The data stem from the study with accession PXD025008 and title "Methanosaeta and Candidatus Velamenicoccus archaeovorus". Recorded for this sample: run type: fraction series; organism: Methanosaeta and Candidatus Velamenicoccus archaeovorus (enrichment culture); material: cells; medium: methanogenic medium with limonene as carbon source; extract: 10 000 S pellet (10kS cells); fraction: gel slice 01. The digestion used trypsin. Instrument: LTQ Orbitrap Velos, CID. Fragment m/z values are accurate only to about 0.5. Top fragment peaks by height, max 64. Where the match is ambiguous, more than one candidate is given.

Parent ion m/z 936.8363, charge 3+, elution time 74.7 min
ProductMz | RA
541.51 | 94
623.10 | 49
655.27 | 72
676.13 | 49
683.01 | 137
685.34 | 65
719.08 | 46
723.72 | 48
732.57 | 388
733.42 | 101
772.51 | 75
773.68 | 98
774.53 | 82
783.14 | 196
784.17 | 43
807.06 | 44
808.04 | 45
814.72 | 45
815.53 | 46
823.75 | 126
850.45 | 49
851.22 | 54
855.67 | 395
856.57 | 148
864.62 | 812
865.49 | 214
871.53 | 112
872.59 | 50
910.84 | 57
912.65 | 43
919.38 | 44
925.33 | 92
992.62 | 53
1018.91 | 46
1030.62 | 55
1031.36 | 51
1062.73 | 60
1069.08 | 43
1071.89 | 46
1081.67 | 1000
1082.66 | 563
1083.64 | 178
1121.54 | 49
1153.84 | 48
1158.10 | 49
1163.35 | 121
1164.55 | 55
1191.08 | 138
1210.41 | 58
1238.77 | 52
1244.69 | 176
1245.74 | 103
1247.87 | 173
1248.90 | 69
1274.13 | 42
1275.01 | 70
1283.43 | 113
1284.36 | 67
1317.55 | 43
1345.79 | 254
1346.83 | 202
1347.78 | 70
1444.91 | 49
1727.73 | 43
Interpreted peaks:
541.51	y11 2+
623.10	y12 2+
683.01	b11 2+
685.34	y7
732.57	b12 2+
772.51	y8
783.14	b13 2+
855.67	b14-H2O 2+
864.62	b14 2+
871.53	y9
872.59	y9 13C
992.62	b8
1062.73	b18 2+
1081.67	y11
1082.66	y11 13C
1121.54	b9
1238.77	b22-H2O 2+
1244.69	y12
1245.74	y12 13C
1247.87	b22 2+
1283.43	b23 2+
1345.79	y13
1346.83	y13 13C
1444.91	y14
1727.73	b14
Proposed peptides:
  WDRPPQVIEDQVTYPIVSSLLGAPK: 99%
Formula: C129H202N32O38; Calculated monoisotopic mass: 2807.4858 Da; Error: +0.5 ppm; Explained intensity: 65%; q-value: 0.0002; Residues whose order the peaks leave open: W1-I8, D10-Q11, P15-I16, S19-G22, P24-K25